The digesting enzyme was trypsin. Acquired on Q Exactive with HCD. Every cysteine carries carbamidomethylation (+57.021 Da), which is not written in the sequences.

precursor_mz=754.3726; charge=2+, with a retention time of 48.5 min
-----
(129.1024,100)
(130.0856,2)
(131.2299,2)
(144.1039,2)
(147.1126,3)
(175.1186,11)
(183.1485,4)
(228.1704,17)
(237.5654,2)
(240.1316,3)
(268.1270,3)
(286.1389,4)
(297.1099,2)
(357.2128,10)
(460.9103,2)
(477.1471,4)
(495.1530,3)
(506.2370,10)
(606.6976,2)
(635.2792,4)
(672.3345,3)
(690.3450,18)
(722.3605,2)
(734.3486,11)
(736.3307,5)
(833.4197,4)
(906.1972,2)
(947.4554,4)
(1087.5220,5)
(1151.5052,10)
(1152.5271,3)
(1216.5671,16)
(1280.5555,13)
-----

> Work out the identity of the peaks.
175.12 is y1 +R, 506.24 is y4 +AME, 635.28 is y5 +E, 734.35 is y6 +V, 833.42 is y7 +V, 947.46 is y8 +N, 1151.51 is y10 +GM(+15.99), 1280.56 is y11 +E, 228.17 is b2 +VK, 357.21 is b3 +E, 1087.52 is y10-CH4SO, 1216.57 is y11-CH4SO, 722.36 is parent-CH4SO++

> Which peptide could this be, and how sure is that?
VKEGM(+15.99)NVVEAMER
Match probability: 90%
Close rivals: none

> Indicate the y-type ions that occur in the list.
y1, y4, y5, y6, y7, y8, y10 and y11.